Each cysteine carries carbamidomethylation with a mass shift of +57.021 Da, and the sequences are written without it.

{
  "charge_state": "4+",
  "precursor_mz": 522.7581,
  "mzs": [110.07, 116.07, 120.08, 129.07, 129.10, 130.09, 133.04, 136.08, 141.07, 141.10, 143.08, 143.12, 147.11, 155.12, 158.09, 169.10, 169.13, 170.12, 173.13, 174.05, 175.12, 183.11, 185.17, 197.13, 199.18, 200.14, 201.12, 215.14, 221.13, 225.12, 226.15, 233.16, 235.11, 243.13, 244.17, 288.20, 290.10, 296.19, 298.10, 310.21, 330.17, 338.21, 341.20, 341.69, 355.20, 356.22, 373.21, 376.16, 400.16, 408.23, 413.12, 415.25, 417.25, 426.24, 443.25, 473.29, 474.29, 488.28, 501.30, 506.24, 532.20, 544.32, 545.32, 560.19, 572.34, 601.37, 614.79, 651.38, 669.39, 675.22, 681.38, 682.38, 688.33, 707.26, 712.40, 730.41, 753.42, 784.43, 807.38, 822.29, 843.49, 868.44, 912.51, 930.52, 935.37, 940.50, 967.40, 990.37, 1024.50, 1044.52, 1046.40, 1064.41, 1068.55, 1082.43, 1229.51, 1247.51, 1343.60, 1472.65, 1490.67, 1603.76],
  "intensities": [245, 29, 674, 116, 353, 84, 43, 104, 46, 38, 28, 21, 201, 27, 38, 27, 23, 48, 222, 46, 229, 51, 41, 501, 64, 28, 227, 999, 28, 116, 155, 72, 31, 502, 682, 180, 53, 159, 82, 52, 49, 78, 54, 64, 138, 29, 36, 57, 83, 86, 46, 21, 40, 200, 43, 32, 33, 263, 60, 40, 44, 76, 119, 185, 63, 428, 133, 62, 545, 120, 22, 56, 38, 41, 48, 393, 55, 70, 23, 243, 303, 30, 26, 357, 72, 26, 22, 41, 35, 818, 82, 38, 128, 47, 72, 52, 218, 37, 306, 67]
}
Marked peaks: 147.11 (y1 +K), 244.17 (y2 +P), 373.21 (y3 +E), 501.30 (y4 +K), 572.34 (y5 +A), 669.39 (y6 +P), 784.43 (y7 +D), 1068.55 (y9 +HF), 614.79 (y10^2 +C), 1343.60 (y11 +D), 1490.67 (y12 +F), 1603.76 (y13 +I), 243.13 (b2 +EL), 356.22 (b3 +I), 129.10 (y1-H2O), 130.09 (y1-NH3), 226.15 (y2-H2O), 355.20 (y3-H2O), 651.38 (y6-H2O), 225.12 (b2-H2O), 338.21 (b3-H2O), 215.14 (a2), 1044.52 (precursor^2), 141.10 (PA-CO internal), 169.10 (PA internal), 200.14 (AK internal), 298.10 (CH internal), 400.16 (HFD internal), 413.12 (DCH internal), 426.24 (PAKE internal), 560.19 (FDCH internal), 110.07 (imm H), 120.08 (imm F), 133.04 (imm C(cam))
Call: ELIEIFDCHFDPAKEPK
Conf.: 0.99
Formula: C95H142N22O29S
Calculated monoisotopic mass: 2087.0034 Da
Mass error: -0.0 ppm
Bond coverage: 14 of 16
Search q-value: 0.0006
Measured neutral mass: 2087.003 Da

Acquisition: Species in the dataset: Spodoptera frugiperda and Trichoplusia ni. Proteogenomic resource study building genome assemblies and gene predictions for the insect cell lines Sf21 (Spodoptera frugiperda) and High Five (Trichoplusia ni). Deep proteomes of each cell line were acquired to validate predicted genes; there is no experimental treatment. Conditions of this sample: strain: Sf21; material: cells; extract: tryptic peptides, high pH reversed-phase prefractionated; method: MaxQuant Andromeda peak list, HCD FTMS. The digestion used trypsin. These are deconvoluted peaks, so an ion of higher charge, the precursor included, can appear at its 1+ m/z.